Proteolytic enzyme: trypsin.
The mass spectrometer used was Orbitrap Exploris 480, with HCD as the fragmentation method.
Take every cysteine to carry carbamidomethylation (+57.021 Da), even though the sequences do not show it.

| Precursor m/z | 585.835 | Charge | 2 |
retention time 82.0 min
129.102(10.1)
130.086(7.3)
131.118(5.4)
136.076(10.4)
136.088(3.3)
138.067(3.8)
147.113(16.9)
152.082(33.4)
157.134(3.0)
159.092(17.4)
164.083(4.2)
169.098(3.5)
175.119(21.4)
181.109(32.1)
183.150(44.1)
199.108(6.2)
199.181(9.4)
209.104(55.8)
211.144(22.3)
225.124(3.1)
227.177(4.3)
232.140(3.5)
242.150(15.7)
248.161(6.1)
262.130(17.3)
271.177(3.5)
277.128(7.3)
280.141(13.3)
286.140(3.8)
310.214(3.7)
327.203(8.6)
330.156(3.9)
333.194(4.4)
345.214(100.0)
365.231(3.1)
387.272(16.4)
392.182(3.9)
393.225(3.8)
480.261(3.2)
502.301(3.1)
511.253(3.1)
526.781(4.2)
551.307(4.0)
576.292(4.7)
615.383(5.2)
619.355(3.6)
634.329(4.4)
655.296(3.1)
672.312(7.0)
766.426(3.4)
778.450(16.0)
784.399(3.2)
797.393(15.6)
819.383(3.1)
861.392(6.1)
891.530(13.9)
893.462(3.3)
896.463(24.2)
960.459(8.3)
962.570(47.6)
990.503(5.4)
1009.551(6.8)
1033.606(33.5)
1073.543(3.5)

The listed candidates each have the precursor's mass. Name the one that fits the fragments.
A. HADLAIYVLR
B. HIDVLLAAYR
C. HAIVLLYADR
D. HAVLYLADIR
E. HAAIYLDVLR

The answer is E. Matched b and y ions per candidate: 6 for A, 3 for B, 4 for C, 4 for D and 12 for E.

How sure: 0.99
Ions assigned: 209.104 b2 | 962.570 y8 | 1033.606 y9 | 181.109 a2 | 175.119 y1 | 262.130 b3-18 | 387.272 y3 | 778.450 y6 | 891.530 y7 | 280.141 b3 | 136.076 imm Y | 615.383 y5 | 392.182 YLD internal | 393.225 b4 | 271.177 y2-17 | 784.399 b7 | 365.231 a4 | 502.301 y4